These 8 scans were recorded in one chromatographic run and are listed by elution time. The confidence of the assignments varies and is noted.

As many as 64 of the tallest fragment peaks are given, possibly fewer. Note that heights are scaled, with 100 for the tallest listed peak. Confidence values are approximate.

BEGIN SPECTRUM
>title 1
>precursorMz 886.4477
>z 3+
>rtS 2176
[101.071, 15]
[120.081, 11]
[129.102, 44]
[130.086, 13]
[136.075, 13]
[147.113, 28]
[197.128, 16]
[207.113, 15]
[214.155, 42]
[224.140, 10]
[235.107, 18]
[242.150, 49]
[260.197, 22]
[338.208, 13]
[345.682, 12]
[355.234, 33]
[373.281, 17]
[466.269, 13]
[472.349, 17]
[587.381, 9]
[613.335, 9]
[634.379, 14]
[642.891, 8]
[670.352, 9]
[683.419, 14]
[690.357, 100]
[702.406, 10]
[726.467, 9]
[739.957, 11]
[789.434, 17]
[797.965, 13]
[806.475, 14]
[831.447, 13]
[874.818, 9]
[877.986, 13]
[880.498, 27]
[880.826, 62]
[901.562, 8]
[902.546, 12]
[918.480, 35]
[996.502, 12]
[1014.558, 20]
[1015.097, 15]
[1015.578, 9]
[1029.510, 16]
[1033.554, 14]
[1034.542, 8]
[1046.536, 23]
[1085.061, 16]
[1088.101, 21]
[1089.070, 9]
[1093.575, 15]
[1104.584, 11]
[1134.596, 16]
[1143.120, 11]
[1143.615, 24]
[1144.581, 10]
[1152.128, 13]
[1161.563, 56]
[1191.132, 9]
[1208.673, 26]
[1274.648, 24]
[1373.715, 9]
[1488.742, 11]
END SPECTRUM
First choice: AYVGGAFPSACGKTNLAM(ox)LVPPASYR - 0.40; else AYVGGAFP(ox)SACGKTNLAMLVPPASYR - 0.15
These differ only in where the modification sits.
Peaks accounted for for the first candidate: 120.081 imm(F) | 136.075 imm(Y) | 207.113 a2+ | 235.107 b2+ | 345.682 y6++ | 690.357 y6+ | 996.502 y19++
Probably mixed in: QLLQFGIKKIDVIDQSEDDVLIK, charge 3, m/z 886.50; its peaks: 147.113 y1+ | 242.150 b2+ | 260.197 y2+ | 355.234 b3+ | 373.281 y3+ | 472.349 y4+ | 702.406 y6+ | 831.447 y7+ | 918.480 y8+ | 1046.536 y9+ | 1161.563 y10+ | 1274.648 y11+ | 1373.715 y12+ | 1488.742 y13+

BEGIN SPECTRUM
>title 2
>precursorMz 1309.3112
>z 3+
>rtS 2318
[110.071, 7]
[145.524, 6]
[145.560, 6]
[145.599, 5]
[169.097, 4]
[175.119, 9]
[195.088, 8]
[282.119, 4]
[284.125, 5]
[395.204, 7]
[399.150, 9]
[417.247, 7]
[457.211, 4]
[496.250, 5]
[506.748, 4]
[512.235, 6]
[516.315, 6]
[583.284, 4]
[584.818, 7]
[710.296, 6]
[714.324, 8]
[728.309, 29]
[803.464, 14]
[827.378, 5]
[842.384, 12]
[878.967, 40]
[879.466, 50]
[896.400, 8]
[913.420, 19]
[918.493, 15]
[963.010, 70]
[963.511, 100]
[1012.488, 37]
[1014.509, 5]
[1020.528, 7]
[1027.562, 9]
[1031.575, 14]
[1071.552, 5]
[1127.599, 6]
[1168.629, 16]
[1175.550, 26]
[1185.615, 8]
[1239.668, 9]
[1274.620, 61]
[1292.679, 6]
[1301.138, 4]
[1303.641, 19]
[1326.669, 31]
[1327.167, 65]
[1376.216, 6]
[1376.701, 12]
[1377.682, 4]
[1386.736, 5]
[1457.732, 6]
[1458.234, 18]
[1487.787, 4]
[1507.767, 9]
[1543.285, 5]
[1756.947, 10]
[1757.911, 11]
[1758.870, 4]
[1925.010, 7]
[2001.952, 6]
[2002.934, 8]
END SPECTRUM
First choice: HGSITSMQAVYVPADDLTDPAPATTFAHLDSTVVLER - 0.99
Peaks accounted for: 110.071 imm(H) | 169.097 internal-PA | 175.119 y1+ | 195.088 b2+ | 282.119 b3+ | 284.125 internal-PAD | 395.204 b4+ | 399.150 internal-PADD | 417.247 y3+ | 457.211 b9++ | 496.250 b5+ | 506.748 b10++ | 512.235 internal-PADDL | 516.315 y4+ | 583.284 b6+ | 584.818 y10++ | 714.324 b7+ | 803.464 y7+ | 842.384 b8+ | 878.967 y16++ | 879.466 y16++ iso1 | 896.400 b9-NH3+ | 913.420 b9+ | 918.493 y8+ | 963.010 y18++ | 963.511 y18++ iso1 | 1012.488 b10+ | 1020.528 y19++ | 1031.575 y9+ | 1127.599 y21++ | 1168.629 y10+ | 1175.550 b11+ | 1239.668 y11+ | 1274.620 b12+ | 1303.641 p-NH3+++ | 1326.669 y25++ | 1327.167 y25++ iso1 | 1386.736 y12+ | 1457.732 y27++ | 1458.234 y27++ iso1 | 1487.787 y13+ | 1925.010 y18+

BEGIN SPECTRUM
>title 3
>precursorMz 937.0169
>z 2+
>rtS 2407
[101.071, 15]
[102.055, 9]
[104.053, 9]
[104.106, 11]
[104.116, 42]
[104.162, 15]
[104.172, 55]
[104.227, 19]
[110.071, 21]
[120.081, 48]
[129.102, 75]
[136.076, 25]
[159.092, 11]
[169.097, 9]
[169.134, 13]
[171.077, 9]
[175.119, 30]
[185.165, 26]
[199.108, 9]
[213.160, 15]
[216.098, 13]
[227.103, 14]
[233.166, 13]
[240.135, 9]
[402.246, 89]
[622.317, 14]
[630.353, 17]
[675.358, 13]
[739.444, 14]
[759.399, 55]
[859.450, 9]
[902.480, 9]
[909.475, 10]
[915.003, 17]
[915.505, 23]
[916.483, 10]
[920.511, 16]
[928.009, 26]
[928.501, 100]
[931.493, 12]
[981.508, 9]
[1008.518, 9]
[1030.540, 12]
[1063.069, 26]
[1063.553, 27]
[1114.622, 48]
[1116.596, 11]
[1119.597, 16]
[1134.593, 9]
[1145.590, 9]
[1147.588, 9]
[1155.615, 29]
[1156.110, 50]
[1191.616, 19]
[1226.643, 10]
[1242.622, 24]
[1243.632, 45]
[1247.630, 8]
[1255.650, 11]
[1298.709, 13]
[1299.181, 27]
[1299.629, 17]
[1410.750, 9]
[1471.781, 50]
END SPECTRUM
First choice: RTAPSLIFIDEIDAVGR - 0.90
Peaks accounted for: 102.055 imm(E) | 120.081 imm(F) | 175.119 y1+ | 402.246 y4+ | 630.353 y6+ | 739.444 b7+ | 759.399 y7+ | 928.009 p-H2O++ | 928.501 p-NH3++ | 1114.622 b10+ | 1134.593 y10+ | 1226.643 b11-NH3+ | 1471.781 b13+
Probably mixed in: IVSQAPEDRPILFVPDQNLGAWVSR, charge 3, m/z 936.50; its peaks: 213.160 b2+ | 675.358 y6+ | 902.480 y8+ | 1030.540 y9+ | 1242.622 y11+

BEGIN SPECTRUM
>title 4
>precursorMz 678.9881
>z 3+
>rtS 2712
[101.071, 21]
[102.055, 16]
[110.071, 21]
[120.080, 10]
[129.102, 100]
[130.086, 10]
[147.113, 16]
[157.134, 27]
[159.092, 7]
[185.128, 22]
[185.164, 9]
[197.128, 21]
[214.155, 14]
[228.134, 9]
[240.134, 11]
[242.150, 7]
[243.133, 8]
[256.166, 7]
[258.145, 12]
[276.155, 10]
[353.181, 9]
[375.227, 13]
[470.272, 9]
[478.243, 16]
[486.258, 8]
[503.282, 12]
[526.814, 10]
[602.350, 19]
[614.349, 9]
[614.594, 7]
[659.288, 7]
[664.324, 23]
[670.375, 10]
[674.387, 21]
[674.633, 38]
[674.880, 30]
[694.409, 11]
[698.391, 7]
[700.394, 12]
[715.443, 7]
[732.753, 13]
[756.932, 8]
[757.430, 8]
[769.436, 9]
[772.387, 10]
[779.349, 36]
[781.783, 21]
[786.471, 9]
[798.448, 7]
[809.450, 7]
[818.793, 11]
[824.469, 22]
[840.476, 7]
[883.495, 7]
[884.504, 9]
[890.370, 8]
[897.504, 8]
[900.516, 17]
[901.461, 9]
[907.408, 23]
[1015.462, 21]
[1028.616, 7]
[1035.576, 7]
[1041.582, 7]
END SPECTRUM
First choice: TYAHWLENIQDWCISR - 0.90
Peaks accounted for: 101.071 imm(Q) | 102.055 imm(E) | 110.071 imm(H) | 159.092 imm(W) | 478.243 y4+ | 659.288 b5+ | 664.324 y5+ | 779.349 y6+ | 907.408 y7+ | 1015.462 b8+

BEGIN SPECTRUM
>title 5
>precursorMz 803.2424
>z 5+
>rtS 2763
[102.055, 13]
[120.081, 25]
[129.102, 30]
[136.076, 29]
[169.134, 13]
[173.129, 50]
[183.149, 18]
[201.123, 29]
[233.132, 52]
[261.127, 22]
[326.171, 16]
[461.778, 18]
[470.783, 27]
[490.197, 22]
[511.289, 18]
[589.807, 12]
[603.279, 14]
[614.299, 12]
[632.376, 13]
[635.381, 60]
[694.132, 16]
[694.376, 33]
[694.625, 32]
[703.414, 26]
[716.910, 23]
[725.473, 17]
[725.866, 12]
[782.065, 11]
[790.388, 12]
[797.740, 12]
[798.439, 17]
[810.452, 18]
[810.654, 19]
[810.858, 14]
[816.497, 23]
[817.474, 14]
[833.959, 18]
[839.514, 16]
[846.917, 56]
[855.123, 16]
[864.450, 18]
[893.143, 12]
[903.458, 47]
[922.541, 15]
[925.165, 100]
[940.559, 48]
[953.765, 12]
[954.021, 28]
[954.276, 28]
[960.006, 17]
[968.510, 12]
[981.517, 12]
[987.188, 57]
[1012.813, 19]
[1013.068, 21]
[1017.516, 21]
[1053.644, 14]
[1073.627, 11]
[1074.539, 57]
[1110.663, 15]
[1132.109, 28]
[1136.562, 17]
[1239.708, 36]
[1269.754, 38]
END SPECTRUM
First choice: SLLGRVVNTLGEPIDGKGPIEAEAYYPVEKIASGIISR - 0.90
Peaks accounted for: 102.055 imm(E) | 136.076 imm(Y) | 173.129 a2+ | 201.123 b2+ | 326.171 internal-PID | 461.778 b9-H2O++ | 470.783 b9++ | 511.289 internal-PIDGK | 632.376 y6+ | 635.381 y12++ | 703.414 y7+ | 716.910 y13++ | 725.473 b7+ | 798.439 y14++ | 816.497 y8+ | 833.959 y15++ | 839.514 b8+ | 855.123 y24+++ | 922.541 b9-H2O+ | 925.165 y26+++ | 940.559 b9+ | 987.188 y28+++ | 1053.644 b10+ | 1073.627 y10+ | 1110.663 b11+ | 1132.109 y21++ | 1239.708 b12+ | 1269.754 y12+

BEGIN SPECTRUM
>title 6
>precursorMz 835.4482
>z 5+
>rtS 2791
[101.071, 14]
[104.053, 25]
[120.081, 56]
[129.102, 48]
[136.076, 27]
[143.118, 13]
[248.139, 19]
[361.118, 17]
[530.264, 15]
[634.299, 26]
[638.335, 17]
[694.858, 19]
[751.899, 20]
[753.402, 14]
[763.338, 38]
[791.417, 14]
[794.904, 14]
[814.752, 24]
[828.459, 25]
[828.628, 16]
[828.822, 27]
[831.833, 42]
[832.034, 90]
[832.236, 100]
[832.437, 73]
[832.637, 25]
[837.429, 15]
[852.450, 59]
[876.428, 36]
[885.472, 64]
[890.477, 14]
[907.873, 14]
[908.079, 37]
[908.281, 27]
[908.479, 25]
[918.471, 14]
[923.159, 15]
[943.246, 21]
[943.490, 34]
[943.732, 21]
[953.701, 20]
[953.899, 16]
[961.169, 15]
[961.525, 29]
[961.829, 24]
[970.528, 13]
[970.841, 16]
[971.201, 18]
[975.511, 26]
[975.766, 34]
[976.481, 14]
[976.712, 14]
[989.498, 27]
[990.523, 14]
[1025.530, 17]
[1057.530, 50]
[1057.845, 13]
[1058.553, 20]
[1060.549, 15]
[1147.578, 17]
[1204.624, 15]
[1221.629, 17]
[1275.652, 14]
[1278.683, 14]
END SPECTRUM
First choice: QFEFIRGPVFANIVLADEINRAPAKTQSALLEAMQER - 0.90
Peaks accounted for: 101.071 a1+ | 104.053 imm(M) | 120.081 imm(F) | 248.139 a2+ | 634.299 y5+ | 638.335 b11-NH3++ | 694.858 b12-H2O++ | 751.899 b13-NH3++ | 763.338 y6+ | 814.752 y22+++ | 831.833 p-H2O^5 | 832.034 p-NH3^5 | 832.236 p-NH3^5 iso1 | 832.437 p-NH3^5 iso2 | 832.637 p-NH3^5 iso3 | 852.450 y23+++ | 876.428 y7+ | 885.472 y24+++ | 890.477 b24+++ | 923.159 y25+++ | 961.169 y26+++ | 975.511 b8+ | 989.498 y8+ | 1057.530 b9-NH3+ | 1060.549 y9+ | 1147.578 y10+ | 1204.624 b10-NH3+ | 1221.629 b10+ | 1275.652 y11+

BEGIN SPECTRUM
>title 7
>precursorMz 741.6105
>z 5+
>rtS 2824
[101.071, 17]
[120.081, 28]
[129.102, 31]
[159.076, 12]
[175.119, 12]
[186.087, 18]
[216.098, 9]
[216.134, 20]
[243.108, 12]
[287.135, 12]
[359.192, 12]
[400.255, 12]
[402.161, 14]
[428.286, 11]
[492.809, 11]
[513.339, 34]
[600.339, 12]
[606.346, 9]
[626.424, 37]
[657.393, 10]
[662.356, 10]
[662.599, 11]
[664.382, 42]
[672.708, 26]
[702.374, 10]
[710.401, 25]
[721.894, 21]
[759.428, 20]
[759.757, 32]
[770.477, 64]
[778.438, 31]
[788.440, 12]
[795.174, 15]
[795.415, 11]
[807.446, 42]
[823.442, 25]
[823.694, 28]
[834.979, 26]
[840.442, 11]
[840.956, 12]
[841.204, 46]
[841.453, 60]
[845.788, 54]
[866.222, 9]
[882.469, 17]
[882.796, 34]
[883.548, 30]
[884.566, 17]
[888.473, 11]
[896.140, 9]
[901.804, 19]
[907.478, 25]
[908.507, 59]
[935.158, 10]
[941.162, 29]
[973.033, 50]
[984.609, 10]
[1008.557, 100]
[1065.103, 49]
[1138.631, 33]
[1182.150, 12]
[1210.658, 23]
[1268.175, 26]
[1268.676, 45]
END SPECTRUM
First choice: SKIALISGITGQDGSFLAEFLIDKGYEVHGILRR - 0.99
Peaks accounted for: 101.071 imm(Q) | 120.081 imm(F) | 159.076 internal-TG | 175.119 y1+ | 186.087 internal-GQ | 216.134 b2+ | 287.135 internal-TGQ | 359.192 internal-SGIT | 400.255 b4+ | 402.161 internal-TGQD | 492.809 b10++ | 513.339 b5+ | 600.339 y10++ | 626.424 b6+ | 664.382 y11++ | 672.708 y17+++ | 710.401 y18+++ | 721.894 y12++ | 759.428 y19+++ | 759.757 y19+++ iso1 | 770.477 b8+ | 778.438 y13++ | 788.440 y20+++ | 807.446 y21+++ | 834.979 y14++ | 845.788 y22+++ | 888.473 y23+++ | 907.478 y24+++ | 908.507 y15++ | 941.162 y25+++ | 973.033 y16++ | 984.609 b10+ | 1008.557 y17++ | 1065.103 y18++ | 1138.631 y19++ | 1182.150 y20++ | 1210.658 y21++ | 1268.175 y22++ | 1268.676 y22++ iso1

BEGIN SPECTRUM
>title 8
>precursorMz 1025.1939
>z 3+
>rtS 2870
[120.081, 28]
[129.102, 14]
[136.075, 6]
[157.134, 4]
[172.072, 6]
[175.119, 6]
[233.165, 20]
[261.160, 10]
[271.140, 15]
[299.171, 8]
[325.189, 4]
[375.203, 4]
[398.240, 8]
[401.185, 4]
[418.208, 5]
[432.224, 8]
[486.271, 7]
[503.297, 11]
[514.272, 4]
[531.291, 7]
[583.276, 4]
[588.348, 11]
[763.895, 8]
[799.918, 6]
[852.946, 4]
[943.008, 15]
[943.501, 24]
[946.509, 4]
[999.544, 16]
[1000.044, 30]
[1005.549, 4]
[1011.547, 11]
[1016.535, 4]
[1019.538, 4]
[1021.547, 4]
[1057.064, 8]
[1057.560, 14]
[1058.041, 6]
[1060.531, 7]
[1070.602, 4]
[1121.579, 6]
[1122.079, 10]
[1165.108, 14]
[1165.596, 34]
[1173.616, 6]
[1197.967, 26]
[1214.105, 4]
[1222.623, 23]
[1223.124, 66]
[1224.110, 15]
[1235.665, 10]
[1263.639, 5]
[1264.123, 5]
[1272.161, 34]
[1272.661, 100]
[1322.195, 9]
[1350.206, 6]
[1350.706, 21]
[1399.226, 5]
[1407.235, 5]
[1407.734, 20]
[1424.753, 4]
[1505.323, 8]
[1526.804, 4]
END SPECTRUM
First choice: FLNGVVDSEDLPLNISREMLQDNSLVR - 0.99
Peaks accounted for: 120.081 imm(F) | 175.119 y1+ | 233.165 a2+ | 261.160 b2+ | 271.140 internal-NGV | 325.189 internal-PLN | 375.203 b3+ | 432.224 b4+ | 486.271 internal-ISRE | 503.297 a5+ | 514.272 b5-NH3+ | 531.291 b5+ | 588.348 y5+ | 943.008 y16++ | 943.501 y16++ iso1 | 999.544 y17++ | 1000.044 y17++ iso1 | 1057.064 y18++ | 1057.560 y9-H2O+ | 1121.579 y19++ | 1122.079 b20++ | 1165.108 y20++ | 1214.105 y21-NH3++ | 1222.623 y21++ | 1223.124 y21++ iso1 | 1263.639 y22-NH3++ | 1272.161 y22++ | 1350.206 y24++ | 1407.235 y25++

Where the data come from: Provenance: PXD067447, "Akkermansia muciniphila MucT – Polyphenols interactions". The specimen is from Akkermansia muciniphila ATCC BAA-835. The sample: strain: MucT (ATCC BAA-835); material: cells; medium: basal medium; treatment: vehicle control; time: 21 h. Protein digestion was performed with trypsin. MS instrument: Orbitrap Exploris 480 | fragmentation: HCD.